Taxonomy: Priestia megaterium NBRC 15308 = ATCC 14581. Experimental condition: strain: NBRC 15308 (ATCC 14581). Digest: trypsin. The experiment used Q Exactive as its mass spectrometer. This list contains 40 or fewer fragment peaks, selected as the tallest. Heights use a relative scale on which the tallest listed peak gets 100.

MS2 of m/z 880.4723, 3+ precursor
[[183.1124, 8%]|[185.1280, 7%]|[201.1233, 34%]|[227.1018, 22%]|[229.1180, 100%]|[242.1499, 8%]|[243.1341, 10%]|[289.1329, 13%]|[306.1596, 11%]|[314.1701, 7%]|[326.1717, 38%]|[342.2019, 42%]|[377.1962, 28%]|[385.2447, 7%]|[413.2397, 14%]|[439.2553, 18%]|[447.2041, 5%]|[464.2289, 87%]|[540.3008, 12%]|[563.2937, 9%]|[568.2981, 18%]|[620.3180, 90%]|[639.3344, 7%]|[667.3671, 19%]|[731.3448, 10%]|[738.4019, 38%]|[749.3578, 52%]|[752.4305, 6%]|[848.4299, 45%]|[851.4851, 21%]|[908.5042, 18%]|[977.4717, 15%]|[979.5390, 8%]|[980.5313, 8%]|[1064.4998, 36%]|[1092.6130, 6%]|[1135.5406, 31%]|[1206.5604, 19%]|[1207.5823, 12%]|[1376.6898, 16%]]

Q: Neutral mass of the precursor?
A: 2638.395 Da [(m/z − 1.00728) × 3].

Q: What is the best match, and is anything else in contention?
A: VEIAPEVIEVIAGIAASEVEGVSAMR 0.99

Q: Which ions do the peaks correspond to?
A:
ion	m/z
int(IA)	185.1280
a2	201.1233
int(PE)	227.1018
b2	229.1180
int(IAG)	242.1499
int(EI)	243.1341
y2-NH3	289.1329
y2	306.1596
int(EIA)	314.1701
int(PEV)	326.1717
b3	342.2019
y3	377.1962
a4	385.2447
b4	413.2397
int(PEVI)	439.2553
y4-NH3	447.2041
y4	464.2289
y5	563.2937
int(PEVIE)	568.2981
y6	620.3180
b6	639.3344
int(PEVIEV)	667.3671
y7-H2O	731.3448
b7	738.4019
y7	749.3578
y8	848.4299
b8	851.4851
y9	977.4717
b9	980.5313
y10	1064.4998
y11	1135.5406
y14	1376.6898

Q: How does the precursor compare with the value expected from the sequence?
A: m/z calculated: 880.4702. Resulting error: +2.4 ppm.

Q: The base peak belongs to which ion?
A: At m/z 229.1180 the ion is b2, which denotes the first 2 residues (VE), charge 1+.